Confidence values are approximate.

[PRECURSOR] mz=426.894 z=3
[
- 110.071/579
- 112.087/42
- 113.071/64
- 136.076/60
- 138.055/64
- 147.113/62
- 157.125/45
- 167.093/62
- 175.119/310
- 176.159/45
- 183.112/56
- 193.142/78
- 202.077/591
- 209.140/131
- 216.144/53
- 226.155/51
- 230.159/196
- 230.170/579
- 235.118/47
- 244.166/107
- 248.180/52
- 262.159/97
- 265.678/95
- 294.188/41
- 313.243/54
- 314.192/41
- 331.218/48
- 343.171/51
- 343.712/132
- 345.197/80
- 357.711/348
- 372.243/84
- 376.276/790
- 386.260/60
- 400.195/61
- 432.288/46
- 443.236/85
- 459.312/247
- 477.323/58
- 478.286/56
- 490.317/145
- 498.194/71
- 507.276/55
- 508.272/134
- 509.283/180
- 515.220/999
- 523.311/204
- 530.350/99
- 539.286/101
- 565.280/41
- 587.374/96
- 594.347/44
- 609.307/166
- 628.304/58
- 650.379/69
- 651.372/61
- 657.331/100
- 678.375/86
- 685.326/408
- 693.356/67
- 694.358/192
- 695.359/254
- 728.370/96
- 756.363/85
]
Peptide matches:
  RGEGDLGAM(ox)K(tmt) | 0.99
Theoretical neutral mass: 1277.6601 Da
Matched intensity: 46%
Backbone bonds with an ion: 7 of 9
Protein: Threonine--tRNA ligase (thrS, A0A411DN11)
Observed mass: 1277.660 Da
Matched peaks: 376.276: y1, 523.311: y2, 262.159: y2^2+, 594.347: y3, 651.372: y4, 343.171: b3, 400.195: b4, 515.220: b5, 628.304: b6, 685.326: b7, 756.363: b8, 459.312: y2-64, 230.159: y2-64^2+, 530.350: y3-64, 587.374: y4-64, 498.194: b5-17, 657.331: a7, 728.370: a8, 112.087: imm R-17, 230.170: cleaved tag

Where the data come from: The sample was obtained from Chryseobacterium sp. P567. The proteins were cleaved with trypsin. Acquisition details: instrument Orbitrap Exploris 480, fragmentation HCD.